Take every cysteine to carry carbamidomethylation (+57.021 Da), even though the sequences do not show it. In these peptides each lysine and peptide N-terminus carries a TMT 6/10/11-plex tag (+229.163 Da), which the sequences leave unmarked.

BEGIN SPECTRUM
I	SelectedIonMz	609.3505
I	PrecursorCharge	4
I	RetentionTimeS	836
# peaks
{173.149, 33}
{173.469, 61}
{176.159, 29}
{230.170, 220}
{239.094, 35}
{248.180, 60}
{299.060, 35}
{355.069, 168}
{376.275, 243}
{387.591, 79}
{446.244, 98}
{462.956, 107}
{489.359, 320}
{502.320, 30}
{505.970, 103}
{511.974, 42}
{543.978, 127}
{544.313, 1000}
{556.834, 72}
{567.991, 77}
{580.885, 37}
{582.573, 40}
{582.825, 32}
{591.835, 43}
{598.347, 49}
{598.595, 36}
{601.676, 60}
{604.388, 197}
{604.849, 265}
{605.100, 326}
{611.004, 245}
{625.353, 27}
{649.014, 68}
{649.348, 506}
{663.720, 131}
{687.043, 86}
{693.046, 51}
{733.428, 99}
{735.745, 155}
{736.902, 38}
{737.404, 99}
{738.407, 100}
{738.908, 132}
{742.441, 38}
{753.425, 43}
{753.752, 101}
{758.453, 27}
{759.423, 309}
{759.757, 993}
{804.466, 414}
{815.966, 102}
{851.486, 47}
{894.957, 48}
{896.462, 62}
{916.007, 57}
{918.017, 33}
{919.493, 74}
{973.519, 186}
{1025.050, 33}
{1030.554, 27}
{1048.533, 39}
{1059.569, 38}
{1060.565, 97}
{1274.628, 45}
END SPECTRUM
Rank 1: TDKKPEEDAEDLK (0.99)
Modifications: only the fixed ones
Theoretical neutral mass: 2433.3774 Da
Precursor error: -1.9 ppm
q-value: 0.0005
Protein match: H/ACA ribonucleoprotein complex subunit 2 (CTHT_0063460, G0SEE5)
Protein's organism: Chaetomium thermophilum
Ions assigned: 230.170 -> intact tag; 376.275 -> y1; 387.591 -> b4^3; 446.244 -> b2; 462.956 -> b6^3; 489.359 -> y2; 505.970 -> b7^3; 544.313 -> b8^3; 567.991 -> b9^3; 580.885 -> b4^2; 604.388 -> y3; 604.849 -> precursor-18^4; 605.100 -> precursor-17^4; 611.004 -> b10^3; 649.348 -> b11^3; 663.720 -> y11^3; 687.043 -> b12^3; 733.428 -> y4; 758.453 -> b7^2; 804.466 -> y5; 815.966 -> b8^2; 851.486 -> b9^2; 916.007 -> b10^2; 919.493 -> y6; 973.519 -> b11^2; 1048.533 -> y7; 1274.628 -> y9

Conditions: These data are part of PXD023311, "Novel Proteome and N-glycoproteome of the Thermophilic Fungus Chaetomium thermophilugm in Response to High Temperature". Source species: Thermochaetoides thermophila. Sample details: strain: CGMCC 3.17990; material: mycelium; medium: CCM medium; time: 3 days growth; temperature: 30, 50 and 55 °C mixed in one TMT set; fraction: 5. The peptides result from digestion with trypsin. Acquired on Q Exactive Plus with HCD.